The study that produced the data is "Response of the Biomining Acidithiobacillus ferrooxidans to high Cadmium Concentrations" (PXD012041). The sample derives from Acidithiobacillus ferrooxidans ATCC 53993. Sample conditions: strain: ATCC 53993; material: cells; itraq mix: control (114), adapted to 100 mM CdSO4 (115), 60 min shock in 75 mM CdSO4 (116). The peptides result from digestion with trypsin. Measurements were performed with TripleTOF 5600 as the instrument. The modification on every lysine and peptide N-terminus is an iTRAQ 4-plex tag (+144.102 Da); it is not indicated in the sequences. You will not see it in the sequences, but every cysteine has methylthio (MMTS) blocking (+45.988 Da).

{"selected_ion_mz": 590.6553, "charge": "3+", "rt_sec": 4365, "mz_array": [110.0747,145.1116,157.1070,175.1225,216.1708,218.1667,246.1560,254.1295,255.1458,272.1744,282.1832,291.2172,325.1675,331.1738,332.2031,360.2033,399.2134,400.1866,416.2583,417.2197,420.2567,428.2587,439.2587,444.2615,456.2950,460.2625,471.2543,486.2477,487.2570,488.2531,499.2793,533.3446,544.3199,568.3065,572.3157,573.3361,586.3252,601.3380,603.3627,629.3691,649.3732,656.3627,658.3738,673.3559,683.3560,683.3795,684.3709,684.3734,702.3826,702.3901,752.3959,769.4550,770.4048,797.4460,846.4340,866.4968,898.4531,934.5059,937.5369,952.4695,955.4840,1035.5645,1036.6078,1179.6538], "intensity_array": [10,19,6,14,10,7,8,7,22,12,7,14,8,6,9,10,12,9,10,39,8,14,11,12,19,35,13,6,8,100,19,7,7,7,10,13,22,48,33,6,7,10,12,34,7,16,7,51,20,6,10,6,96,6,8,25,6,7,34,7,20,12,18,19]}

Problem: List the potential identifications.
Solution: AGSGALTLGQPSSAGVPR (near certain, 99%)

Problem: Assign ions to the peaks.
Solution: 157.1070 y1-H2O, 255.1458 y2-NH3, 272.1744 y2, 332.2031 a3, 360.2033 b3, 399.2134 b4-H2O, 417.2197 b4, 428.2587 y4, 460.2625 a5, 488.2531 b5, 568.3065 y6-H2O, 586.3252 y6, 601.3380 b6, 673.3559 y7, 684.3734 b7-H2O, 702.3901 b7, 752.3959 y8-H2O, 770.4048 y8, 797.4460 b8-H2O, 898.4531 y9, 955.4840 y10